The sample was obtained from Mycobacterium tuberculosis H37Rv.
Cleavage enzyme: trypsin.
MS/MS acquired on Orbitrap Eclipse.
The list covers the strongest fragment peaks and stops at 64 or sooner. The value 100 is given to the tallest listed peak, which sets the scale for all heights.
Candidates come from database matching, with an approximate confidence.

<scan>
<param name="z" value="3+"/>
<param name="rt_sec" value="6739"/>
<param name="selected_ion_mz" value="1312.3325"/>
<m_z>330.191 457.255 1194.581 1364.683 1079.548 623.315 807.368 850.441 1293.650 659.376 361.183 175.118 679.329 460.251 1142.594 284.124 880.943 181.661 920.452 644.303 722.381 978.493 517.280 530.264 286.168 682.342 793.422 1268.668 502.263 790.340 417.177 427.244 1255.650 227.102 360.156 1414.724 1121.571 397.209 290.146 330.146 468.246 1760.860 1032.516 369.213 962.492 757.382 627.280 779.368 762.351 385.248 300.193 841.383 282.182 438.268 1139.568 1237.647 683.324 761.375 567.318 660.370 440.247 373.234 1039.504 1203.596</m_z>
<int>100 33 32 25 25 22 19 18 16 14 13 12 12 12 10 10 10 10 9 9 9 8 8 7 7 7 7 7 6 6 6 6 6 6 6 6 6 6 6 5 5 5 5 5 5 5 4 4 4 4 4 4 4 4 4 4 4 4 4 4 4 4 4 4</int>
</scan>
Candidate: VVTLAAGSNNQTVLPFDGLNYPEGLAVDTQGAVYVADR
Estimated probability: 90%
Theoretical neutral mass: 3933.9749 Da
Error: +0.2 ppm
From protein: Serine/threonine-protein kinase PknD (pknD, P9WI79)
Residues: 491-528
Organism: Mycobacterium tuberculosis
Measured neutral mass: 3933.976 Da
Order not shown by the fragments: V1-T3, L4-V13, L14-N20, P22-L25
Annotated peaks:
y1: 175.118
y2: 290.146
y3: 361.183
y4: 460.251
y5: 623.315
y6: 722.381
y7: 793.422
y7 2+: 397.209
y8: 850.441
y9: 978.493
y10: 1079.548
y11: 1194.581
y12: 1293.650
y13: 1364.683
y17: 1760.860
y17 2+: 880.943
y18 2+: 962.492
b3: 300.193
b13: 1255.650
b3-H2O: 282.182
b12-NH3: 1139.568
b13-H2O: 1237.647
int(PEG): 284.124
int(PFD): 360.156
int(PFDG): 417.177
int(PEGLA): 468.246
int(PFDGL): 530.264
int(PEGLAV): 567.318
int(PFDGLN): 644.303